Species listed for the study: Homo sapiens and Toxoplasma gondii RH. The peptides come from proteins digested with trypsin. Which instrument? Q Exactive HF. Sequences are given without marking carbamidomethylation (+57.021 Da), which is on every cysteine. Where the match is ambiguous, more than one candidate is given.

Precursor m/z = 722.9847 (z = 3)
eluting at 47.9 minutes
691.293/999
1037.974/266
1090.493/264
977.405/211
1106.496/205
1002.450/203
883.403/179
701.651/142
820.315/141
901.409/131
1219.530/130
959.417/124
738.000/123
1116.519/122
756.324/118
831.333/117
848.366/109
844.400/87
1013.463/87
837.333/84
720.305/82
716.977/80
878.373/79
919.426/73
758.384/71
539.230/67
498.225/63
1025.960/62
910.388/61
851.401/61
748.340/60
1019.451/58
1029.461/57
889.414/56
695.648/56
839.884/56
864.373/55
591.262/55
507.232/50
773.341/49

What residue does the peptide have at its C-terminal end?
Lysine, written K.

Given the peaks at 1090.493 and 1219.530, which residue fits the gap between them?
The spacing of 129.037 matches glutamate (E), whose residue mass is 129.043.

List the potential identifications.
EREEM[+15.9949]EKELEQEEDEAK (0.99)

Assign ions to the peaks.
591.262 y5, 720.305 y6, 848.366 y7, 977.405 y8, 1090.493 y9, 1219.530 y10, 1019.451 y16 2+, 820.315 b6, 539.230 b8 2+, 831.333 y7-NH3, 701.651 parent-CH4SO 3+, 716.977 parent-H2O 3+

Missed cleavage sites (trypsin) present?
2 altogether: after R2 and K7.

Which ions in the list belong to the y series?
y5, y6, y7, y8, y9, y10 and y16.

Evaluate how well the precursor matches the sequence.
Calc. m/z 722.9830, error +2.4 ppm.